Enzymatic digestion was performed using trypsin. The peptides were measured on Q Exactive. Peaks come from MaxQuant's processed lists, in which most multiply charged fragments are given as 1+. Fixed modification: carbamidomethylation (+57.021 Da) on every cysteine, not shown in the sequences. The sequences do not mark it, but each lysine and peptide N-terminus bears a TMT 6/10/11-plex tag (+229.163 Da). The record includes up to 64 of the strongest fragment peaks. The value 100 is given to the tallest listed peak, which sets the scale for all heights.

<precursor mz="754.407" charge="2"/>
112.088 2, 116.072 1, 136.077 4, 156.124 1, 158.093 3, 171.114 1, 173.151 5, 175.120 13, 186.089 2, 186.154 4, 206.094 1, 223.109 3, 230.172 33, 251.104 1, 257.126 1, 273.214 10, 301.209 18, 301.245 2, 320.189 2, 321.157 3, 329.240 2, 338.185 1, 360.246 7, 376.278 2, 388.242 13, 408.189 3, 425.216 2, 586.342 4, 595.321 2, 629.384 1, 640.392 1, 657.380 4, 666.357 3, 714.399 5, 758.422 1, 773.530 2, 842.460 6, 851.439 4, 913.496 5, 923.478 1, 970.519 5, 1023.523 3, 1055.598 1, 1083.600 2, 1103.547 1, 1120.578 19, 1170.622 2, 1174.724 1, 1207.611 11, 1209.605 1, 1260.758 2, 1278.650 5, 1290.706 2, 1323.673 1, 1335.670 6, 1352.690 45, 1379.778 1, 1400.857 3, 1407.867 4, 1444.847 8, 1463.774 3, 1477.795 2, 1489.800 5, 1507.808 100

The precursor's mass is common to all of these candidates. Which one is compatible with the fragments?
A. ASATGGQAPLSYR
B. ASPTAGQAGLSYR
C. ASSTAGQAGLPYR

B: ASPTAGQAGLSYR.

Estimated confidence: near certain
Peak labels: 112.09: imm(R-17), 136.08: imm(Y), 158.09: y1-17, 175.12: y1, 230.17: whole tag, 257.13: internal AGQ, 273.21: a1, 301.21: b1, 321.16: y2-17, 338.19: y2, 360.25: a2, 388.24: b2, 408.19: y3-17, 425.22: y3, 586.34: b4, 595.32: y5, 629.38: a5, 657.38: b5, 666.36: y6, 714.40: b6, 842.46: b7, 851.44: y8, 913.50: b8, 970.52: b9, 1023.52: y10, 1083.60: b10, 1103.55: y11-17, 1120.58: y11, 1207.61: y12, 1507.81: prec